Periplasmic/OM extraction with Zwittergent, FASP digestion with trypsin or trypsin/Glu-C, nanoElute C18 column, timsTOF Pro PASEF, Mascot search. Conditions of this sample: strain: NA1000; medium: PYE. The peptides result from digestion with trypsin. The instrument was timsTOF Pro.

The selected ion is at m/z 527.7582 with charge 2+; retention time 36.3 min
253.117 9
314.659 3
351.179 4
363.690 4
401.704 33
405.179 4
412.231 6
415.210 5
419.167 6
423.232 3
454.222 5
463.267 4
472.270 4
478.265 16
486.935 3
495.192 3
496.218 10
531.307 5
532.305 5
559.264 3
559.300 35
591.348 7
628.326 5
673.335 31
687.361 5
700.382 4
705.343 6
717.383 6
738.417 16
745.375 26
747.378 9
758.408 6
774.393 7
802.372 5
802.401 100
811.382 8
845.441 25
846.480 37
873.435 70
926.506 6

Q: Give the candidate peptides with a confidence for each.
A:
  SRPAFWGAY (99%)

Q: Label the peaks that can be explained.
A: 802.401 [b_7+] | 873.435 [b_8+] | 559.300 [b_5+] | 401.704 [b_7++] | 745.375 [b_6+] | 845.441 [a_8+] | 496.218 [y_4+] | 253.117 [y_2+] | 811.382 [y_7+] | 412.231 [b_4+] | 717.383 [a_6+] | 531.307 [a_5+] | 472.270 [internal RPAF] | 559.264 [internal PAFWG]

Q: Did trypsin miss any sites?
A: Zero missed sites.

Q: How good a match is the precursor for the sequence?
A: By calculation the m/z is 527.7589, which means an error of -1.3 ppm.

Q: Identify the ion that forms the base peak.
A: The ion b_7+ gives the peak at m/z 802.401; it corresponds to the first 7 residues (SRPAFWG), charge 1+.

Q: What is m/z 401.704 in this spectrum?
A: The peak at m/z 401.704 is b_7++: the first 7 residues (SRPAFWG), charge 2+.